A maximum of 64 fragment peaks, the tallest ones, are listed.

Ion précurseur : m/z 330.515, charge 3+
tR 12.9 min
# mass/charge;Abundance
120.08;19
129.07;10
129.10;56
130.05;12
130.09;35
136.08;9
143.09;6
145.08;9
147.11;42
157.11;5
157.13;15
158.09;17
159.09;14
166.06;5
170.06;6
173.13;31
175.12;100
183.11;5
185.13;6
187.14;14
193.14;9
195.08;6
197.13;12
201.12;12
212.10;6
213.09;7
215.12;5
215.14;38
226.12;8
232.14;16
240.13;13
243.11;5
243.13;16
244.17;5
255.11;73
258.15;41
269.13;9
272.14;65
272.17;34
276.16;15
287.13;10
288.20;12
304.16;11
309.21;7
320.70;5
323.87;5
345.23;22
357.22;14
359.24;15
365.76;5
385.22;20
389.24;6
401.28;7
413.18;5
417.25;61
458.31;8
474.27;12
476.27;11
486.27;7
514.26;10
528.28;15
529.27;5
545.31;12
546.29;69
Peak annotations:
129.10 → y1-H2O
130.09 → y1-NH3
147.11 → y1
255.11 → b2-NH3
258.15 → y2-H2O
272.14 → b2
276.16 → y2
357.22 → a3
385.22 → b3
389.24 → y3
476.27 → y4
486.27 → a4
514.26 → b4
Suggested sequence: DRIESLEK, 0.99
Mods: none; Molecular formula: C41H72N12O16; Share of listed intensity explained: 34%; Source protein: Cell division cycle 5-like protein (CDC5L, Q99459); Residues: 687-694; Species: Homo sapiens

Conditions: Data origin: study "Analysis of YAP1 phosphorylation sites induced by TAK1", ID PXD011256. The biological source of the sample is Homo sapiens. The digest was prepared with trypsin. Measured on LTQ Orbitrap Elite (HCD).